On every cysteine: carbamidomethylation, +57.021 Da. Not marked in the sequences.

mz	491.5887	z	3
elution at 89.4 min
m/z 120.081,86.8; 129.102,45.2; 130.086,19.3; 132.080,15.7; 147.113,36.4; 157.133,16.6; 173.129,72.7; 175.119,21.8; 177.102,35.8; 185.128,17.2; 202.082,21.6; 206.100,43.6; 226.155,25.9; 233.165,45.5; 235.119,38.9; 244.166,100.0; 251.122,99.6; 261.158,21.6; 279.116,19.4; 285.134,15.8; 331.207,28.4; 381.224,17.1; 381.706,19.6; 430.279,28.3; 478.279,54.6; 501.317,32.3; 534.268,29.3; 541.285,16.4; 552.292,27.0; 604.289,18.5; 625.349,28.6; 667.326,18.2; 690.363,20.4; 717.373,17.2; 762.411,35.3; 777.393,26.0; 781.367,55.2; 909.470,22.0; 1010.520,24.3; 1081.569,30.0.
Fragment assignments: 147.113 y1, 244.166 y2, 381.224 y3, 478.279 y4, 625.349 y5, 762.411 y6, 381.706 y6^2, 909.470 y7, 1010.520 y8, 1081.569 y9, 541.285 y9^2, 279.116 b2, 129.102 y1-H2O, 130.086 y1-NH3, 226.155 y2-H2O, 251.122 a2, 157.133 internal IA-CO, 185.128 internal IA, 233.165 internal FI-CO, 235.119 internal PH, 261.158 internal FI, 285.134 internal FH, 120.081 Imm-F
Assignment: MFIATFHFPHPK (prob. 0.99)
Modifications: none
Calculated mass: 1471.7435 Da
Intensity explained: 62%
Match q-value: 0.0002
From protein: Torsin-3A (TOR3A, Q9H497)
Protein positions: 196-207
Neutral mass: 1471.744 Da
Residues the ladder does not order: M1-F2

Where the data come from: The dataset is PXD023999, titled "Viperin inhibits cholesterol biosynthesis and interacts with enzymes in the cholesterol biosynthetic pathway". The material is from Homo sapiens. Sample conditions: strain: HEK293T; material: cells; genotype: 3x-FLAG-viperin overexpression; treatment: anti-FLAG pull-down; extract: anti-FLAG immunoprecipitation. Proteins were proteolysed with trypsin. How were the spectra acquired? On Orbitrap Fusion, using HCD.